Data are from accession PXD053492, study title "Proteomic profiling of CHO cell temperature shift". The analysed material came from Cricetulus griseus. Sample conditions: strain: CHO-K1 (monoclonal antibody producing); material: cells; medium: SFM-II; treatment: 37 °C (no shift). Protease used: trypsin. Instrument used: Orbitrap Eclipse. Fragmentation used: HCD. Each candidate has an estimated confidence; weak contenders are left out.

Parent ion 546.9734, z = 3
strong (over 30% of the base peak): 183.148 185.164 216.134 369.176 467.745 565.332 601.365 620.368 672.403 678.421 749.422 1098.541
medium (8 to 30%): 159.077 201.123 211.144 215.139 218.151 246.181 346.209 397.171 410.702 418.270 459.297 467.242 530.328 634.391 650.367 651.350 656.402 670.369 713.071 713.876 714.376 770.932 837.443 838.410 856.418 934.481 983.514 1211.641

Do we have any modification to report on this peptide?
No reportable modification.

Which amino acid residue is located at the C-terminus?
It is lysine (K).

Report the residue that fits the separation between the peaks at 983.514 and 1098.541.
Measured gap 115.027 versus residue mass 115.027: a match to aspartate (D).

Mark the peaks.
246.181 y2 +VK; 634.391 y5 +FQI; 749.422 y6 +D; 983.514 y8 +YA; 1098.541 y9 +D; 1211.641 y10 +L; 670.369 y11^2 +K; 713.876 y12^2 +S; 656.402 b6; 185.164 a2; 714.376 y12^2 13C

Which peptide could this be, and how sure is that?
1. VISKLDYADFQIVK: 99%

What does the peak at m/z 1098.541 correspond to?
The peak at m/z 1098.541 comes from y9, that is, the last 9 residues (DYADFQIVK), charge 1+.